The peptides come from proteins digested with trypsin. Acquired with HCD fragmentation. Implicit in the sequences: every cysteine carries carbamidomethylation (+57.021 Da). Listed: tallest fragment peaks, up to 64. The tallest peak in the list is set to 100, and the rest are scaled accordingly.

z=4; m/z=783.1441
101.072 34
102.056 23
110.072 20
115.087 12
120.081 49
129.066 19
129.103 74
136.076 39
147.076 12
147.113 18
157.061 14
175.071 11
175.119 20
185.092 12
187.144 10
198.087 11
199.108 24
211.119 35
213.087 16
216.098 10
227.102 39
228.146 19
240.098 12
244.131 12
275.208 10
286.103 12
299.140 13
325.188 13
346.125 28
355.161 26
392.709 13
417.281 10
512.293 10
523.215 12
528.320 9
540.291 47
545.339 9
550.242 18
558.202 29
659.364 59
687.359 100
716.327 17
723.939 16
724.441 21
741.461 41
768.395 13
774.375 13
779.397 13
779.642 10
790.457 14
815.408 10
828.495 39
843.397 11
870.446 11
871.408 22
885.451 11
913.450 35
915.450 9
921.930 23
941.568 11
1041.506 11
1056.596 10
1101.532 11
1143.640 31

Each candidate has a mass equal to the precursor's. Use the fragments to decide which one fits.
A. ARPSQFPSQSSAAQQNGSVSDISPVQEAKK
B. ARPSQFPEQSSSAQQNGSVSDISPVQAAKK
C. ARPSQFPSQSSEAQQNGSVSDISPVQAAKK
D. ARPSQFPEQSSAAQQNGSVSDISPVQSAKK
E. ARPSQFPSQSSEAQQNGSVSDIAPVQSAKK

B fits best. Matched b and y fragment ions: 7 for A, 15 for B, 13 for C, 8 for D and 10 for E.

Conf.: 0.99
Ion assignments: immonium Q = 101.072 | immonium E = 102.056 | immonium F = 120.081 | y1-H2O+ = 129.103 | y1+ = 147.113 | b2-NH3+ = 211.119 | b2+ = 228.146 | internal-GSV = 244.131 | y2+ = 275.208 | internal-PVQ = 325.188 | internal-PEQ = 355.161 | b7++ = 392.709 | y4+ = 417.281 | a5+ = 512.293 | y5-NH3+ = 528.320 | b5+ = 540.291 | y5+ = 545.339 | a6+ = 659.364 | b6+ = 687.359 | y7-NH3+ = 724.441 | y7+ = 741.461 | y8+ = 828.495 | y17-NH3++ = 870.446 | b8+ = 913.450 | y9+ = 941.568 | b9+ = 1041.506 | y10+ = 1056.596 | y11+ = 1143.640